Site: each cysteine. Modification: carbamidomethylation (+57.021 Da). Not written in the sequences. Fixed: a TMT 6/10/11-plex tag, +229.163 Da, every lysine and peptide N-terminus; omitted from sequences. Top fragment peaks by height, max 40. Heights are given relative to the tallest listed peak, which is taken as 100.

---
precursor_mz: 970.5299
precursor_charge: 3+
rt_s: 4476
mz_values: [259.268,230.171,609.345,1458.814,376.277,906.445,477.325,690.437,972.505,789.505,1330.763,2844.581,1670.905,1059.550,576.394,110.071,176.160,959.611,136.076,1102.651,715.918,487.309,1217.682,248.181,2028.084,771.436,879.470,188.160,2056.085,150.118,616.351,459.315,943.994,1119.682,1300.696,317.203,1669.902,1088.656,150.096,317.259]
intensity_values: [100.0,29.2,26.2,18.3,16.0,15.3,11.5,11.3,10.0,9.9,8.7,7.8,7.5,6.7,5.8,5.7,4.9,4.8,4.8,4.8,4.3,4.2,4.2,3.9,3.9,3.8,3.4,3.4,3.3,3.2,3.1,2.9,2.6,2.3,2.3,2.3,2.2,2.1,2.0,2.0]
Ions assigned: 230.171: cleaved tag, 609.345: b7++, 1458.814: b9, 376.277: y1, 477.325: y2, 690.437: y4, 789.505: y5, 1330.763: b8, 1670.905: b11-CH4SO, 576.394: y3, 959.611: y7, 1102.651: b6, 487.309: b3, 1217.682: b7, 616.351: b4, 459.315: a3, 317.203: b1, 1088.656: y8
Proposed sequence: SGLEKEDLQM[+15.9949]ESEGIVNVTK
Conf.: firm
Modifications: oxidation on M10 | Molecular formula: C116[13C]12H216N27[15N]3O43S | Bond coverage: 14 of 19 | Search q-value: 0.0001 | Taxon: Bacillus subtilis | Neutral mass: 2908.568 Da | Order taken from the database: G2-L3, K5-E6, M10-S12, G14-I15

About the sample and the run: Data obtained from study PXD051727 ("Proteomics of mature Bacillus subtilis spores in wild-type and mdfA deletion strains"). The sample was prepared from Bacillus subtilis PY79. Sample conditions: strain: PY79; material: mature spores; extract: high pH reversed-phase peptide fraction; fraction: 3. The protease here was trypsin. Instrument used: Orbitrap Fusion.